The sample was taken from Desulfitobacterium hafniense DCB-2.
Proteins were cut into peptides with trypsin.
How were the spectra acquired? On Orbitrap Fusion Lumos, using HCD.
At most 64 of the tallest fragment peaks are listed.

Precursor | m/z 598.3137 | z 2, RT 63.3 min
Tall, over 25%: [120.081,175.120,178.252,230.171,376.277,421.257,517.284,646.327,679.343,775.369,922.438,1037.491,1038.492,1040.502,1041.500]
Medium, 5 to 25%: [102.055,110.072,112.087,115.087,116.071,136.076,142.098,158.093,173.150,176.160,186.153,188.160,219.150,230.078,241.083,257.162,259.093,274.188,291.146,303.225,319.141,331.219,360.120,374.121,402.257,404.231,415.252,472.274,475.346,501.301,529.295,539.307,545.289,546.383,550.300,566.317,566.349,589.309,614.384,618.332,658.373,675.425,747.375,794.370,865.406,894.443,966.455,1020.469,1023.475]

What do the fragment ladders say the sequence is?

At charge 2+, a precursor m/z of 598.3137 gives a neutral mass of 1194.613 Da.

From the C-terminus, the y series, with water plus one proton (19.018) as its origin:
y1 175.120: +156.102 = R
y2 274.188: +99.068 = V
y3 421.257: +147.069 = F
y4 550.300: +129.043 = E
y5 679.343: +129.043 = E
y6 794.370: +115.027 = D
y7 865.406: +71.036 = A
MH+ minus the last y ion: 330.21 = T with the terminal +229.16

We read the b series from the N-terminus, starting from a proton (1.007):
b1 331.219: +330.212 = T with the terminal +229.16
b2 402.257: +71.038 = A
b3 517.284: +115.027 = D
b4 646.327: +129.043 = E
b5 775.369: +129.042 = E
b6 922.438: +147.069 = F
From the end of the b ladder to the whole peptide (MH+, less water): 255.17 = a gap (could be R + V, in either order)

The peptide (tmt)-TADEEFVR is the match, with a theoretical mass of 1194.608 Da.

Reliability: very strong
Peak assignments:
imm. E	102.055
imm. R-NH3	112.087
imm. F	120.081
y1-NH3	158.093
y1	175.120
tag ion	230.171
internal EE-H2O	241.083
y2-NH3	257.162
internal EE	259.093
y2	274.188
a1	303.225
b1	331.219
internal DEE	374.121
b2	402.257
y3-NH3	404.231
y3	421.257
b3	517.284
y4	550.300
parent-H2O++	589.309
a4	618.332
b4	646.327
y5	679.343
a5	747.375
b5	775.369
y6	794.370
y7	865.406
a6	894.443
b6	922.438